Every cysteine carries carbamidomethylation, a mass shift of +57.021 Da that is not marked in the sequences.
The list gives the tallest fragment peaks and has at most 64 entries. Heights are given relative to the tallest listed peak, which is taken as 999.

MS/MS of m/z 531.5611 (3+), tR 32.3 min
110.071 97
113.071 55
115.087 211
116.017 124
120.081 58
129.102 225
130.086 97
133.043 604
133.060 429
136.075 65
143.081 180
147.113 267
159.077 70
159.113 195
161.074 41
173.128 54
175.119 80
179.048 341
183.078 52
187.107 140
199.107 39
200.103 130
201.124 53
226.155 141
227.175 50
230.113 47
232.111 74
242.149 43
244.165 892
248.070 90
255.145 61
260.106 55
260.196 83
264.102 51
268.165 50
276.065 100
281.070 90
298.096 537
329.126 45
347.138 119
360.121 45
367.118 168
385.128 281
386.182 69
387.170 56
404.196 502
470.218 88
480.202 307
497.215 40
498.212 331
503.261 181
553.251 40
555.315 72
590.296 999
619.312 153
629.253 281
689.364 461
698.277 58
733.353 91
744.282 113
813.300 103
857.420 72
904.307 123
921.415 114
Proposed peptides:
1. CHSIMN(+0.98)CVSVCPK: confident, 99%
Modifications: deamidation on N6
Chemical formula: C63H105N19O21S4
Precursor mass error: -0.0 ppm
Taxon: Escherichia coli
Ions assigned: imm. H = 110.071, y1-H2O = 129.102, y1-NH3 = 130.086, a1 = 133.043, y1 = 147.113, int(VS-CO) = 159.113, int(SI-CO) = 173.128, int(VS) = 187.107, int(SI) = 201.124, y2-H2O = 226.155, int(CV-CO) = 232.111, y2 = 244.165, int(N(+0.98)C-CO) = 248.070, int(CV) = 260.106, int(N(+0.98)C) = 276.065, b2 = 298.096, int(CVS-H2O) = 329.126, int(CVS) = 347.138, b3-H2O = 367.118, b3 = 385.128, y3-H2O = 386.182, y3-NH3 = 387.170, y3 = 404.196, a4 = 470.218, b4-H2O = 480.202, b4 = 498.212, y4 = 503.261, y5 = 590.296, b5 = 629.253, y6 = 689.364, b6 = 744.282, b7 = 904.307

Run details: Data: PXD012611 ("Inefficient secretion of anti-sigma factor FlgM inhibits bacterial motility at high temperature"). Source organism: Escherichia coli. Sample details: run type: fraction series; material: cells; pool: peptides of all growth temperatures (37°C and 42°C); extract: high pH reversed-phase peptide fraction. Proteolysis was carried out with trypsin. These spectra were measured on Q Exactive.